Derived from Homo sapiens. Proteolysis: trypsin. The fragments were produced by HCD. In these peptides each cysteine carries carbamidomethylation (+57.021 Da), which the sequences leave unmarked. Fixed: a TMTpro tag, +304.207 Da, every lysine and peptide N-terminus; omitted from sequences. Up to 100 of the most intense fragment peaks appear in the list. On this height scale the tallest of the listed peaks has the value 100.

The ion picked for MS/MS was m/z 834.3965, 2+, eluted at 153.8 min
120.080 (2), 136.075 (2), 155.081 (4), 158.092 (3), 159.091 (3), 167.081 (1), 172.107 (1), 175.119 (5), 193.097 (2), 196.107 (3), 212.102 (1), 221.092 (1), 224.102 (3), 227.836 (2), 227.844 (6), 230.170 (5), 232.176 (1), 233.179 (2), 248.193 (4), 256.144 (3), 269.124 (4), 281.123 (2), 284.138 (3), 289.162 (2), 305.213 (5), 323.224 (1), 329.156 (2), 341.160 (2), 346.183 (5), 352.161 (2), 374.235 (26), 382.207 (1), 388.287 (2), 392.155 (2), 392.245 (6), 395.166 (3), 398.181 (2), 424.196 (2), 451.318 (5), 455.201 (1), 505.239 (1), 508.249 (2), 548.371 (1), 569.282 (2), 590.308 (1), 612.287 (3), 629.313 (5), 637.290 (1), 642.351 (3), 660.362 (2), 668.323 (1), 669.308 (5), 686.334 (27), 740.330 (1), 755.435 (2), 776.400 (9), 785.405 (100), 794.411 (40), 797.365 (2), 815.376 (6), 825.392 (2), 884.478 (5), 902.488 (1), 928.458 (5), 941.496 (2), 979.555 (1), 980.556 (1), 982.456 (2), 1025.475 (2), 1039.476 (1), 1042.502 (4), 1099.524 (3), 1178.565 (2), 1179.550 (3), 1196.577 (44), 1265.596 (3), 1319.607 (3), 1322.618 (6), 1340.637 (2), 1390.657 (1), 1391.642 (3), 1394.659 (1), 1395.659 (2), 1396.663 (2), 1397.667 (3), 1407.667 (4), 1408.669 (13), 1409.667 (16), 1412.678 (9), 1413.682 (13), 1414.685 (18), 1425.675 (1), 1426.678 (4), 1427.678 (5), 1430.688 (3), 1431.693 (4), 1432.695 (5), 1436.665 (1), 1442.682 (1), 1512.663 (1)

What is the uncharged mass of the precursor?
Neutral mass = 2 × (m/z − 1.00728) = 1666.778 Da.

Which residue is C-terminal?
The residue is arginine (R).

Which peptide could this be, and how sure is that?
S(ph)PGNLEGPWGGGR
P(correct): 0.99

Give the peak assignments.
155.081 PG internal; 158.092 y1-NH3+; 159.091 immonium W; 175.119 y1+; 256.144 PW-CO internal; 269.124 PGN internal; 284.138 PW internal; 289.162 y3+; 305.213 tag ion; 329.156 y4-NH3+; 341.160 GPW internal; 346.183 y4+; 382.207 PGNL internal; 398.181 GPWG internal; 455.201 PWGGG internal; 612.287 y6-NH3+; 629.313 y6+; 642.351 b4-H3PO4+; 669.308 y7-NH3+; 686.334 y7+; 740.330 b4+; 755.435 b5-H3PO4+; 785.405 precursor-H3PO4++; 797.365 y8-H2O+; 815.376 y8+; 825.392 precursor-H2O++; 884.478 b6-H3PO4+; 928.458 y9+; 941.496 b7-H3PO4+; 982.456 b6+; 1025.475 y10-NH3+; 1039.476 b7+; 1042.502 y10+; 1099.524 y11+; 1178.565 y12-H2O+; 1179.550 y12-NH3+; 1196.577 y12+; 1322.618 b9+

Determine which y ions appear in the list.
y1, y3, y4, y6, y7, y8, y9, y10, y11 and y12.